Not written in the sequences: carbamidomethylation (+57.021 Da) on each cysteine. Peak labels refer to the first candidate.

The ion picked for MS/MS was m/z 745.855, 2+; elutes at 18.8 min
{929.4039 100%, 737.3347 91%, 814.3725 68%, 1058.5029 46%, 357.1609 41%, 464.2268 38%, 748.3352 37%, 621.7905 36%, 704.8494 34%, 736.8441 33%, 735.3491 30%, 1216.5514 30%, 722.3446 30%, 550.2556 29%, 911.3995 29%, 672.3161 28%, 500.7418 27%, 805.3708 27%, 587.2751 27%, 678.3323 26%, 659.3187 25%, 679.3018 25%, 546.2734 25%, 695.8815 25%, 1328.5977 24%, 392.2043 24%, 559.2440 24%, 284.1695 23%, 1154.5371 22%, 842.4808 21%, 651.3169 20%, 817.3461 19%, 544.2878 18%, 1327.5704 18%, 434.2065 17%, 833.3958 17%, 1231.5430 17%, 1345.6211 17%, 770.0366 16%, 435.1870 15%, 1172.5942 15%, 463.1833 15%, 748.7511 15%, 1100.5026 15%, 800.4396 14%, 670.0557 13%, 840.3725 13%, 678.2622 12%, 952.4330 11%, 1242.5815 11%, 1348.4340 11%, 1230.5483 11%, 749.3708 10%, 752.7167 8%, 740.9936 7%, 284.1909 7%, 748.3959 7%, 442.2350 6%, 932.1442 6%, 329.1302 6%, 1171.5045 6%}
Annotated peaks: b4 (434.2065) | b5-H2O (544.2878) | y5-H2O (546.2734) | b10++ (550.2556) | y11++ (621.7905) | y6 (651.3169) | b6-H2O (659.3187) | y12++ (672.3161) | parent-H2O++ (736.8441) | parent-NH3++ (737.3347) | y7 (814.3725) | b7 (840.3725) | y8-H2O (911.3995) | y8 (929.4039) | y10-NH3 (1154.5371) | b11 (1230.5483) | y11 (1242.5815) | b12-NH3 (1327.5704)
Putative IDs:
1) FTANKDYSTAMNK | 0.99
Modified residues: none
Calculated monoisotopic mass: 1489.6871 Da
Matched intensity: 41%
Bond coverage: 8 of 12
From protein: Signal transducer regulating beta-lactamase production, contains metallopeptidase domain (SAMN05444388_104375, A0A1M5N0E9)
Position in protein: 397-409
Organism: Flavobacterium johnsoniae

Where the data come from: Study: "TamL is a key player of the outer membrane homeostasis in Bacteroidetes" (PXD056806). The material is from Flavobacterium johnsoniae. Sample details: medium: CYE medium. Digestion protease: trypsin. Instrument | timsTOF Pro.